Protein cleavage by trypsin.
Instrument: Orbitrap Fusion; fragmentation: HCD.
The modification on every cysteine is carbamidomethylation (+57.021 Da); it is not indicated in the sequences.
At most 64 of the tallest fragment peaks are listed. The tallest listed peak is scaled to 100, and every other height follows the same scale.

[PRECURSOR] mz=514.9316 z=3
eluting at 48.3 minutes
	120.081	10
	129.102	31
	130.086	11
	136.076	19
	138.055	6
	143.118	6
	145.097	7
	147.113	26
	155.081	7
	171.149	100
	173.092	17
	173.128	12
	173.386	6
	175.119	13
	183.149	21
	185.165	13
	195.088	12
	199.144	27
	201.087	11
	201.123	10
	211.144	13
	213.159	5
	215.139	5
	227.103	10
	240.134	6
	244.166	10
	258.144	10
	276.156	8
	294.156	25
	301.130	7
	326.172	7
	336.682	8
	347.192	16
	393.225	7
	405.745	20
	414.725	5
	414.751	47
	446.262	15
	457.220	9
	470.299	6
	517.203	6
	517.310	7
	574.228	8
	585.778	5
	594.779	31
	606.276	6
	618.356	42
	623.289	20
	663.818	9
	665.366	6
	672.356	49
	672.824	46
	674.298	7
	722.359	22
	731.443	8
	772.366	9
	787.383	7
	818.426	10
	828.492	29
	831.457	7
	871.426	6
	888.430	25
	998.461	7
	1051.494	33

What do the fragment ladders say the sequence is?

In neutral form, the 3+ precursor at m/z 514.9316 has a mass of 1541.773 Da.

Reading the y ions from the C-terminus, with water plus a proton (19.018) as the start:
y1 147.113: +128.095 = K
y2 276.156: +129.043 = E
y3 347.192: +71.036 = A
y4 446.262: +99.070 = V
y6 672.356: +226.094 = possibly E + P (order not shown)
y7 787.383: +115.027 = D
y8 888.430: +101.047 = T
y9 1051.494: +163.064 = Y
Subtract the last y ion from the whole peptide (MH+): 491.29 = residues left unassigned

From a start of one proton (1.007), the b ions read from the N-terminal end:
b2 199.144: +198.137 = tentatively V + V
b(n) 871.426: +672.282 = residues left unassigned

Between the cleavages of b 199.144 and y 1051.494, by the precursor mass: 293.15 = possibly H + R (order not shown)

What the steps support is <gap 198.137><gap 293.15>YTD<gap 226.094>VAEK; they leave the rest open.

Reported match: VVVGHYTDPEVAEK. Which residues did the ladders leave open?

198.137: VV, 198.137 by calculation
293.15: VGH, 293.149 by calculation
226.094: PE, 226.095 by calculation
Total: 1541.773 Da calculated, 1541.773 Da from the precursor.

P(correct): 0.99
Annotation:
171.149 a2
672.356 y6
672.824 y12++
1051.494 y9
594.779 y10++
129.102 y1-H2O
199.144 b2
147.113 y1
888.430 y8
294.156 internal VGH
722.359 y13++
623.289 y11++
136.076 imm Y
173.092 internal AE-CO
347.192 y3
446.262 y4
195.088 internal GH
201.087 internal AE
130.086 y1-NH3
227.103 internal PE
258.144 y2-H2O
457.220 internal VGHY
663.818 y12-H2O++
336.682 y6++
276.156 y2
301.130 internal HY
393.225 internal VVGH
326.172 internal PEV
787.383 y7
871.426 b8
517.203 internal HYTD
585.778 y10-H2O++